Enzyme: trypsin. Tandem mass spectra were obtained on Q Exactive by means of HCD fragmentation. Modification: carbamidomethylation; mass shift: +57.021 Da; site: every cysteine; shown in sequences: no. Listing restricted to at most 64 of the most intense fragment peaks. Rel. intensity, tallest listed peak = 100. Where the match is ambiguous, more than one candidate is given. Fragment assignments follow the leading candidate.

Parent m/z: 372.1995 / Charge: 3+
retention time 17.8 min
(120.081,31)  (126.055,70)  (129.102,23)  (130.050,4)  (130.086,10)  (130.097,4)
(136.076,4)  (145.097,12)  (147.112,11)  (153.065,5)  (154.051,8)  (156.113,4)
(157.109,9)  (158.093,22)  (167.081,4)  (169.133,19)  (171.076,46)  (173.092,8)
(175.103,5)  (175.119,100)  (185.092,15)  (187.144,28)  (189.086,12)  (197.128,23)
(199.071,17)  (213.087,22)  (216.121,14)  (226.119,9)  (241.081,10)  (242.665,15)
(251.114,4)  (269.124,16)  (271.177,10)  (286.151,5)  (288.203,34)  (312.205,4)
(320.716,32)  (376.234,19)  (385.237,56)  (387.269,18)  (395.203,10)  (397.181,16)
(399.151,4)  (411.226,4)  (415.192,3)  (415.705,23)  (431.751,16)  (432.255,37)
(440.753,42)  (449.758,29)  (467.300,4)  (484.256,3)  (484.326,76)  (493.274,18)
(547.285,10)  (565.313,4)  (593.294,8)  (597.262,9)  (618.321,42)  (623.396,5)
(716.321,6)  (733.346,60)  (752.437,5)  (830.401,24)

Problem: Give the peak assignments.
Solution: {"175.12": "y1 +R", "288.20": "y2 +L", "387.27": "y3 +V", "484.33": "y4 +P", "242.67": "y4++", "320.72": "y5++ +R", "385.24": "y6++ +E", "449.76": "y7++ +E", "493.27": "y8++ +S", "157.11": "y1-H2O", "158.09": "y1-NH3", "271.18": "y2-NH3", "467.30": "y4-NH3", "623.40": "y5-NH3", "312.21": "y5-NH3++", "752.44": "y6-NH3", "376.23": "y6-H2O++", "440.75": "y7-H2O++", "199.07": "b2-H2O", "189.09": "a2", "169.13": "int. PV-CO", "197.13": "int. PV", "286.15": "int. ER", "397.18": "int. EER-H2O", "415.19": "int. EER"}

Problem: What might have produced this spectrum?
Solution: ESEERPVLR
Estimated confidence: 99%
Likely also present: ATLPDADKER/3 at m/z 372.53, with b2 173.09, y3 432.26, y4 547.29, y5 618.32, y6 733.35, y7 830.40